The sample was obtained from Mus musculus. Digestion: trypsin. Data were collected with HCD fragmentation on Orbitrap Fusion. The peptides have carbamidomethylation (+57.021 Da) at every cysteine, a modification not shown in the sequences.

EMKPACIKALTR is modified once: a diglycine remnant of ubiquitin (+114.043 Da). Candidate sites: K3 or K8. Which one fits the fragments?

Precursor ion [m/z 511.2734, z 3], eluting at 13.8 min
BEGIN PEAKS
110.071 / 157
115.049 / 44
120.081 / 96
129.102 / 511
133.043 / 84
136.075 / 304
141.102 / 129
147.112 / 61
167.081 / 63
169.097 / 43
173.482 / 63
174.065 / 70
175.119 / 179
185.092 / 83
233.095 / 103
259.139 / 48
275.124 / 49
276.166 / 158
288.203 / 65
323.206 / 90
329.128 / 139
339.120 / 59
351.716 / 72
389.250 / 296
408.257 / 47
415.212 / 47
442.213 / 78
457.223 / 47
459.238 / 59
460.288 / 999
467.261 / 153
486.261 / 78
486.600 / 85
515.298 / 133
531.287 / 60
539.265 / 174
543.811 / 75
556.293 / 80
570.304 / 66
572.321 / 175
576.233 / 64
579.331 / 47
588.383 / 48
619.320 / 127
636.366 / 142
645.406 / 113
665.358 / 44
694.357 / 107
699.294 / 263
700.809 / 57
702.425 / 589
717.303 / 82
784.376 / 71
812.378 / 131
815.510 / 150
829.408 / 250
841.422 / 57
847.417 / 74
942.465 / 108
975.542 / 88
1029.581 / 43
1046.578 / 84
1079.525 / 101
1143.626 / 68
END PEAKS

The assignment to K8 agrees with y9^2+ at 572.321, y5 at 702.425 and y6 at 815.510, while the assignment to K3 does not. Assigned site K8: EMKPACIK[GG]ALTR.

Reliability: confident
Peak assignments: 133.043 Imm-C(cam), 141.102 int. PA-CO, 169.097 int. PA, 175.119 y1, 233.095 a2, 259.139 y2-NH3, 276.166 y2, 329.128 int. PAC, 351.716 y5^2+, 389.250 y3, 408.257 y6^2+, 442.213 int. PACI, 457.223 int. KPAC, 460.288 y4, 539.265 b5-H2O, 572.321 y9^2+, 636.366 y10^2+, 699.294 b6-H2O, 702.425 y5, 717.303 b6, 812.378 b7-H2O, 815.510 y6, 975.542 y7, 1046.578 y8, 1143.626 y9